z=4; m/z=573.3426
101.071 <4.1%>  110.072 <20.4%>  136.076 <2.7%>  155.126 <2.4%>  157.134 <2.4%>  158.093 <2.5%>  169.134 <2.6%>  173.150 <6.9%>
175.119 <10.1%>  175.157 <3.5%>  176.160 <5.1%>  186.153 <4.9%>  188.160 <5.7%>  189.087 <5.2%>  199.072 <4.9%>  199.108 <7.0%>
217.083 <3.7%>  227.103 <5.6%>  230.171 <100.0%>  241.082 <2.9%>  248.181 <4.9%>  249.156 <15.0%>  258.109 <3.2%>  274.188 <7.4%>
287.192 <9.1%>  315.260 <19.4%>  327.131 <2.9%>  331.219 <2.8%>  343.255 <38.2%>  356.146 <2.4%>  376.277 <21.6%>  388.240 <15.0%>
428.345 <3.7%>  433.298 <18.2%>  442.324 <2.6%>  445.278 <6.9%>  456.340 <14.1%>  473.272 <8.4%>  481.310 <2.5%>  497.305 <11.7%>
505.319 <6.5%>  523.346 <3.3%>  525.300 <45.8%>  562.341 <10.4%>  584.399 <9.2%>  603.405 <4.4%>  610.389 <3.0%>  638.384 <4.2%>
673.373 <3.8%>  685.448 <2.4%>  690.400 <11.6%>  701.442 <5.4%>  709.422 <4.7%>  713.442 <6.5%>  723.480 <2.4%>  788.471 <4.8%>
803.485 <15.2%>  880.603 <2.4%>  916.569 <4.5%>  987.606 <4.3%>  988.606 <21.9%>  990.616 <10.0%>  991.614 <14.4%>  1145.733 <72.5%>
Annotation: imm H at 110.072, intact tag at 230.171, b1 at 331.219, y1 at 376.277, b2 at 388.240, a3 at 497.305, y2 at 523.346, b3 at 525.300, a4 at 610.389, b4 at 638.384, b5 at 709.422, y3 at 880.603
Best candidate: [TMT6plex]-TGHIAAGTSTNGIK[TMT6plex]FK[TMT6plex] (99%)
Mods: a TMT 6/10/11-plex tag on the N-terminus, a TMT 6/10/11-plex tag on K14 and a TMT 6/10/11-plex tag on K16
Elemental formula: C94[13C]12H175N24[15N]3O28
Theoretical neutral mass: 2289.3414 Da
Precursor mass error: -0.0 ppm
Backbone bonds with an ion: 8 of 15
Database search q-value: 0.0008
Protein match: N(4)-(beta-N-acetylglucosaminyl)-L-asparaginase (AGA, P20933)
Protein positions: 215-230
Observed mass: 2289.341 Da

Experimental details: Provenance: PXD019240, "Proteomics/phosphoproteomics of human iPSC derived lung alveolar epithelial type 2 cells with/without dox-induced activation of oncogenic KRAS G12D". The origin of the sample is Homo sapiens. Sample conditions: strain: iPSC line with NKX2-1 GFP and SFTPC tdTomato reporters; material: iPSC-derived alveolar epithelial type 2 cells; genotype: doxycycline-inducible KRAS G12D in AAVS1; extract: whole proteome; tmt mix: doxycycline vs vehicle. Proteins were cut into peptides with trypsin. Acquired on Q Exactive HF-X. Peaks come from MaxQuant's processed lists, in which most multiply charged fragments are given as 1+.